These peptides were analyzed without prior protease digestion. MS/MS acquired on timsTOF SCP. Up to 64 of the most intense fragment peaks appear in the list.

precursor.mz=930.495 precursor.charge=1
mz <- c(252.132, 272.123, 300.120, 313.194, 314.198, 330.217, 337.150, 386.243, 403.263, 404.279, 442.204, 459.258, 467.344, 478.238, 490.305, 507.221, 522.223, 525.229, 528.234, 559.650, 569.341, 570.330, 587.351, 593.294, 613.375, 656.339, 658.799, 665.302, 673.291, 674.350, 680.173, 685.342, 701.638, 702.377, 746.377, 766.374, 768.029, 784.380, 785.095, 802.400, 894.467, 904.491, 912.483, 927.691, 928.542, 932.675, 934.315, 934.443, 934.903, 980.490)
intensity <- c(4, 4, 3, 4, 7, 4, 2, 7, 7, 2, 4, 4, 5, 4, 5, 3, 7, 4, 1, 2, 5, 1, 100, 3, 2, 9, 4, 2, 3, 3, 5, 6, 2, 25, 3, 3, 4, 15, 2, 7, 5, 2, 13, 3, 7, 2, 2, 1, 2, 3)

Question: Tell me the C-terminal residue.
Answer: That is lysine (K).

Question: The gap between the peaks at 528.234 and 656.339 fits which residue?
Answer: The residue mass of lysine (K) is 128.095, which matches the gap of 128.105.

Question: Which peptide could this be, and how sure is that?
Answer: LDDPSKQK, 99%

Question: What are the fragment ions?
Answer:
403.263  y3
490.305  y4
587.351  y5
702.377  y6
528.234  b5
656.339  b6
784.380  b7
569.341  y5-H2O
570.330  y5-NH3
685.342  y6-NH3
766.374  b7-H2O
912.483  p-H2O
300.120  int. DPS

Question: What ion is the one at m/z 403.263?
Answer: The signal at m/z 403.263 is annotated y3: the last 3 residues (KQK), charge 1+.

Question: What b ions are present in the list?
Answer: b5, b6 and b7.

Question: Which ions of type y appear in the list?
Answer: y3, y4, y5 and y6.